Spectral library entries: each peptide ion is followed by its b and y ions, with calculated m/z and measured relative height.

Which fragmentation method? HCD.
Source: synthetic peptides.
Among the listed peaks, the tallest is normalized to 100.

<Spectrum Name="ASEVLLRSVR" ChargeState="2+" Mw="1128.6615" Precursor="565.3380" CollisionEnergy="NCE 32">
<Mz>159.08 175.12 274.19 288.12 315.71 361.22 372.25 387.19 421.78 486.30 517.32 529.82 630.40 743.49 769.46 842.56 856.49 955.56 971.60</Mz>
<intensity>17 100 7 38 3 20 6 25 77 12 5 15 6 7 9 2 11 32 2</intensity>
<ion>"b2" "y1" "y2" "b3" "y5++" "y3" "y6++" "b4" "y7++" "y8++" "y4" "y9++" "y5" "y6" "b7" "y7" "b8" "b9" "y8"</ion>
</Spectrum>

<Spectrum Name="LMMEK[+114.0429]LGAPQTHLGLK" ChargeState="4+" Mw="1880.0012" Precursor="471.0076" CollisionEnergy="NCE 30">
<Mz>147.11 159.11 245.13 260.20 298.51 317.22 334.71 376.17 398.74 430.30 447.26 459.61 482.78 502.62 505.21 511.29 546.30 567.36 567.84 589.98 668.41 688.90 726.36 753.43 796.47 818.95 893.52 1021.58 1134.66</Mz>
<intensity>8 2 15 2 4 7 1 2 1 6 100 3 7 1 2 14 6 6 9 2 15 4 1 3 7 2 16 4 1</intensity>
<ion>"y1" "y3++" "b2" "y2" "y8+++" "y3" "y6++" "b3" "y7++" "y4" "y8++" "y12+++" "y9++" "y13+++" "b4" "y10++" "y14+++" "y5" "y11++" "y15+++" "y6" "y12++" "b12++" "y13++" "y7" "y14++" "y8" "y10" "y11"</ion>
</Spectrum>

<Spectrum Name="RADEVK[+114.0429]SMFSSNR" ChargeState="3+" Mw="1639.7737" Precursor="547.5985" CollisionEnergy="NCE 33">
<Mz>175.12 289.16 305.65 343.17 376.19 407.21 450.73 463.23 472.22 516.25 535.76 571.28 585.29 610.29 741.33 813.42 828.37 900.45 1031.49 1070.50</Mz>
<intensity>14 2 3 13 11 8 3 58 45 2 6 62 2 100 43 10 94 6 2 5</intensity>
<ion>"y1" "y2" "y5++" "b3" "y3" "b6++" "b7++" "y4" "b4" "b8++" "y8++" "b5" "y9++" "y5" "y6" "b6" "y7" "b7" "b8" "y8"</ion>
</Spectrum>

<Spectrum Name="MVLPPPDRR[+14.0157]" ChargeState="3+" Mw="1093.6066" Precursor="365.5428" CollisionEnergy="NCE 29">
<Mz>173.12 189.13 231.12 279.16 327.69 345.24 376.21 432.76 482.29 557.32 654.37 751.42</Mz>
<intensity>3 25 19 10 55 15 100 35 8 7 16 3</intensity>
<ion>"y2++" "y1" "b2" "y4++" "y5++" "y2" "y6++" "y7++" "y8++" "y4" "y5" "y6"</ion>
</Spectrum>

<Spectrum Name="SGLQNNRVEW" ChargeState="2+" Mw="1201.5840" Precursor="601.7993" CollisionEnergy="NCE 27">
<Mz>145.06 205.10 258.14 334.14 385.70 386.20 433.21 435.23 473.23 499.75 500.25 529.77 558.28 589.31 614.29 703.35 770.39 817.40 869.46 945.45 998.50 1058.54 1115.56</Mz>
<intensity>6 86 36 18 17 21 4 13 26 41 19 18 3 16 4 29 25 100 53 69 82 4 2</intensity>
<ion>"b2" "y1" "b3" "y2" "b7++" "b4" "y3" "b8++" "y7++" "b9++" "b5" "y8++" "y9++" "y4" "b6" "y5" "b7" "y6" "b8" "y7" "b9" "y8" "y9"</ion>
</Spectrum>

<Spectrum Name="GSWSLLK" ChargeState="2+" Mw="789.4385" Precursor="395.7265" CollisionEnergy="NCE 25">
<Mz>145.06 147.11 260.20 323.70 331.14 367.22 373.28 418.17 460.31 646.39 733.42</Mz>
<intensity>41 26 23 24 1 14 14 1 96 100 1</intensity>
<ion>"b2" "y1" "y2" "y5++" "b3" "y6++" "y3" "b4" "y4" "y5" "y6"</ion>
</Spectrum>

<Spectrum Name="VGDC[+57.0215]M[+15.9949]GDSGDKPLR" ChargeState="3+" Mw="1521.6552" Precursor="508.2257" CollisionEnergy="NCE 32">
<Mz>157.10 175.12 272.12 314.69 385.26 386.72 444.23 472.74 513.35 546.26 626.28 683.79 685.40 712.30 751.24 772.43 887.46 944.48 1091.52</Mz>
<intensity>15 11 6 5 66 34 6 28 34 26 53 23 11 100 4 27 9 33 6</intensity>
<ion>"b2" "y1" "b3" "y5++" "y3" "y7++" "y8++" "y9++" "y4" "y10++" "y11++" "y12++" "y6" "y13++" "b7" "y7" "y8" "y9" "y10"</ion>
</Spectrum>